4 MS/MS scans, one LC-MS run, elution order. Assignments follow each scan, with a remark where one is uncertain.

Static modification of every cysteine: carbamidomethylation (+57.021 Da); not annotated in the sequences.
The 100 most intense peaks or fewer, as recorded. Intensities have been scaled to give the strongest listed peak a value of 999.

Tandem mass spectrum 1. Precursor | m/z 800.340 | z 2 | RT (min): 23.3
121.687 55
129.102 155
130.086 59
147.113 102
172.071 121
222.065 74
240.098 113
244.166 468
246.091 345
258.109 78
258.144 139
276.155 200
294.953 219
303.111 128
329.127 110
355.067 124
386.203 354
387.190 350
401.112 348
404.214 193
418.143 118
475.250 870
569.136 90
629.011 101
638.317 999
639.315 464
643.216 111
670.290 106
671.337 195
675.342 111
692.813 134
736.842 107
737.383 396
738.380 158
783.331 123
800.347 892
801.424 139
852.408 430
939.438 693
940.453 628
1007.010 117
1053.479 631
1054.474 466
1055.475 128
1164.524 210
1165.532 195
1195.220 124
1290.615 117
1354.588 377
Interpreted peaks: 129.102 is y1-18 | 130.086 is y1-17 | 147.113 is y1 | 172.071 is NG internal | 240.098 is QE-18 internal | 246.091 is b2 | 258.109 is QE internal | 258.144 is y2-18 | 276.155 is y2 | 303.111 is b3 | 386.203 is y3-18 | 387.190 is y3-17 | 401.112 is b4-17 | 404.214 is y3 | 418.143 is b4 | 475.250 is y4 | 638.317 is y5 | 639.315 is y5 iso1 | 643.216 is b6-17 | 737.383 is y6 | 738.380 is y6 iso1 | 852.408 is y7 | 939.438 is y8 | 1053.479 is y9 | 1054.474 is y9 iso1 | 1055.475 is y9 iso2 | 1164.524 is y10-17 | 1165.532 is y10-17 iso1
Hits: {"MNGDQNSDVYAQEK at M+1": "about even, 60%", "MNGDQ[Deamidated]NSDVYAQEK": "less likely, 25%"}
Observed mass: 1598.665 Da (M+1 peak)

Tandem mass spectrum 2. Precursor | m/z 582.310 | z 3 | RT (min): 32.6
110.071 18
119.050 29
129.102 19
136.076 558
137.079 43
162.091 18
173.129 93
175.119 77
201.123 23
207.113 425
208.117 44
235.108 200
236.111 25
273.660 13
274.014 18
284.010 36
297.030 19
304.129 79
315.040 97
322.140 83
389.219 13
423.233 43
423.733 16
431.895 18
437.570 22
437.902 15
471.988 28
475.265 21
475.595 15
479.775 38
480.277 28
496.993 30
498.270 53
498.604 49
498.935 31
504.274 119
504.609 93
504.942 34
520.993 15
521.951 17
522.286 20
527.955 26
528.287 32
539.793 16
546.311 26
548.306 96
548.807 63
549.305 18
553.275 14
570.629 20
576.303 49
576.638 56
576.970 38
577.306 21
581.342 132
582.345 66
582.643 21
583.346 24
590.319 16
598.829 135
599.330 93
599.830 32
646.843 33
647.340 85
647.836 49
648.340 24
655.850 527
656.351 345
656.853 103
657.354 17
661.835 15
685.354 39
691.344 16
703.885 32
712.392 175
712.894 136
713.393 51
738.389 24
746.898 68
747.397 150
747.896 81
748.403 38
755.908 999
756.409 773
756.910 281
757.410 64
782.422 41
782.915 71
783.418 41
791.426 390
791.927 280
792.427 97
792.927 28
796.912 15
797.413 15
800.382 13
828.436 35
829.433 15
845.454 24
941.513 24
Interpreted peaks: 110.071 is Imm-H | 136.076 is Imm-Y | 137.079 is Imm-Y iso1 | 173.129 is SI-28 internal | 175.119 is y1 | 201.123 is SI internal | 207.113 is a2 | 208.117 is a2 iso1 | 235.108 is b2 | 236.111 is b2 iso1 | 273.660 is y4^2+ | 304.129 is b3-18 | 322.140 is b3 | 423.233 is y7^2+ | 423.733 is y7^2+ iso1 | 475.265 is y12^3+ | 475.595 is y12^3+ iso1 | 479.775 is y8^2+ | 480.277 is y8^2+ iso1 | 504.274 is y13^3+ | 504.609 is y13^3+ iso1 | 504.942 is y13^3+ iso2 | 527.955 is y14^3+ | 528.287 is y14^3+ iso1 | 539.793 is y9-17^2+ | 546.311 is y4 | 548.306 is y9^2+ | 548.807 is y9^2+ iso1 | 549.305 is y9^2+ iso2 | 576.303 is prec-18^3+ | 576.638 is prec-18^3+ iso1 | 576.970 is prec-18^3+ iso2 | 577.306 is prec-18^3+ iso3 | 590.319 is y10-17^2+ | 598.829 is y10^2+ | 599.330 is y10^2+ iso1 | 599.830 is y10^2+ iso2 | 646.843 is y11-18^2+ | 647.340 is y11-17^2+ | 647.836 is y11-17^2+ iso1 | 648.340 is y11-17^2+ iso2 | 655.850 is y11^2+ | 656.351 is y11^2+ iso1 | 656.853 is y11^2+ iso2 | 657.354 is y11^2+ iso3 | 703.885 is y12-17^2+ | 712.392 is y12^2+ | 712.894 is y12^2+ iso1 | 713.393 is y12^2+ iso2 | 746.898 is y13-18^2+ | 747.397 is y13-17^2+ | 747.896 is y13-17^2+ iso1 | 748.403 is y13-17^2+ iso2 | 755.908 is y13^2+ | 756.409 is y13^2+ iso1 | 756.910 is y13^2+ iso2 | 757.410 is y13^2+ iso3 | 782.422 is y14-18^2+ | 782.915 is y14-17^2+ | 783.418 is y14-17^2+ iso1 | 791.426 is y14^2+ | 791.927 is y14^2+ iso1 | 792.427 is y14^2+ iso2 | 792.927 is y14^2+ iso3 | 828.436 is y7-17 | 829.433 is y7-17 iso1 | 845.454 is y7 | 941.513 is y8-17
Hits: {"YASINTHLGIEQSRR": "almost certain, 99%"}
Explained intensity: 89%
Bonds covered: 10 of 14
Observed mass: 1743.908 Da

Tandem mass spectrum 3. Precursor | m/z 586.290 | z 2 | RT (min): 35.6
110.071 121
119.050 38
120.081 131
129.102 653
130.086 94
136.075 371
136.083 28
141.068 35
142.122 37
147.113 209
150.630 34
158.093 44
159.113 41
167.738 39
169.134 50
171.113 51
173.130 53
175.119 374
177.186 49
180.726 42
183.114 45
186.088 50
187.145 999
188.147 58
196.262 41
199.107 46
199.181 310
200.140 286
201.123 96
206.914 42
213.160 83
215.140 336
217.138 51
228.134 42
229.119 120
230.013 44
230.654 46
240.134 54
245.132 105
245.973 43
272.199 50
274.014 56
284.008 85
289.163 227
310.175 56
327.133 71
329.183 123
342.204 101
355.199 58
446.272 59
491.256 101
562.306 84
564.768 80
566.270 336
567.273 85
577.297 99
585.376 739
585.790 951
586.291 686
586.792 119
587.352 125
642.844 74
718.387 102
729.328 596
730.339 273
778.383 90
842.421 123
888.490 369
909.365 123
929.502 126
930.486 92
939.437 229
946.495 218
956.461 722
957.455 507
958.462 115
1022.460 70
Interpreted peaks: 136.075 is Imm-Y | 158.093 is y1-17 | 175.119 is y1 | 187.145 is a2 | 188.147 is a2 iso1 | 200.140 is IN-28 internal | 215.140 is b2 | 228.134 is IN internal | 289.163 is y2 | 327.133 is YY internal | 329.183 is b3 | 566.270 is y4 | 567.273 is y4 iso1 | 729.328 is y5 | 842.421 is y6 | 939.437 is y7-17 | 956.461 is y7
Hits: {"TINLYYNNR at M+1": "highly likely, 90%"}
Explained intensity: 37%
Bonds covered: 6 of 8
Observed mass: 1170.565 Da (M+1 peak)

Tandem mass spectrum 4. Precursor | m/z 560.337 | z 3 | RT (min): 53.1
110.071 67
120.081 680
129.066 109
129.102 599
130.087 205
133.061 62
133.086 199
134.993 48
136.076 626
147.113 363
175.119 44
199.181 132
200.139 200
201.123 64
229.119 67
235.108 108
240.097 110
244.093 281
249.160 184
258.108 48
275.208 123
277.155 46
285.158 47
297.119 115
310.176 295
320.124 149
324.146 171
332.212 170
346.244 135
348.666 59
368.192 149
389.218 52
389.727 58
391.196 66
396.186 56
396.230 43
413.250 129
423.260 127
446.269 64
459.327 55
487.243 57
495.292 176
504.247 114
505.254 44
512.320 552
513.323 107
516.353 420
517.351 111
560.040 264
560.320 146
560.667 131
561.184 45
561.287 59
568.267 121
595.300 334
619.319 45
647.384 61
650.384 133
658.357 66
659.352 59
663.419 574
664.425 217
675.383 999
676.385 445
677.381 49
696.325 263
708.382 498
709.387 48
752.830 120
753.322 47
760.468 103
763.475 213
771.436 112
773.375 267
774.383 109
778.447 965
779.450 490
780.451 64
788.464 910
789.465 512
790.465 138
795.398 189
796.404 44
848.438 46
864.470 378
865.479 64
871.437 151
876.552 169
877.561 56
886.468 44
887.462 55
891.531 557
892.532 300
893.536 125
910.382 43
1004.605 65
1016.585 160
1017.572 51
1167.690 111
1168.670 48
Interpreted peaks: 120.081 is Imm-F | 129.102 is y1-18 | 130.087 is y1-17 | 136.076 is Imm-Y | 147.113 is y1 | 200.139 is AK internal | 201.123 is ID-28 internal | 229.119 is ID internal | 249.160 is YI-28 internal | 275.208 is y2 | 277.155 is YI internal | 285.158 is GNL internal | 320.124 is DFG internal | 332.212 is y6^2+ | 346.244 is y3 | 389.218 is FGLA internal | 389.727 is y7^2+ | 396.230 is b4-17 | 413.250 is b4 | 446.269 is y8^2+ | 459.327 is y4 | 495.292 is b5-17 | 512.320 is b5 | 513.323 is b5 iso1 | 516.353 is y5 | 647.384 is a6 | 658.357 is b6-17 | 663.419 is y6 | 664.425 is y6 iso1 | 675.383 is b6 | 676.385 is b6 iso1 | 760.468 is a7 | 771.436 is b7-17 | 778.447 is y7 | 779.450 is y7 iso1 | 780.451 is y7 iso2 | 788.464 is b7 | 789.465 is b7 iso1 | 790.465 is b7 iso2 | 891.531 is y8 | 892.532 is y8 iso1 | 893.536 is y8 iso2 | 1004.605 is y9 | 1016.585 is b9 | 1167.690 is y10
Hits: {"KGNLVYIIDFGLAKK": "almost certain, 99%"}
Explained intensity: 64%
Bonds covered: 11 of 14
Observed mass: 1677.989 Da

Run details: Species: Homo sapiens. Peptides were generated by digestion with trypsin. Fragmentation was done with HCD.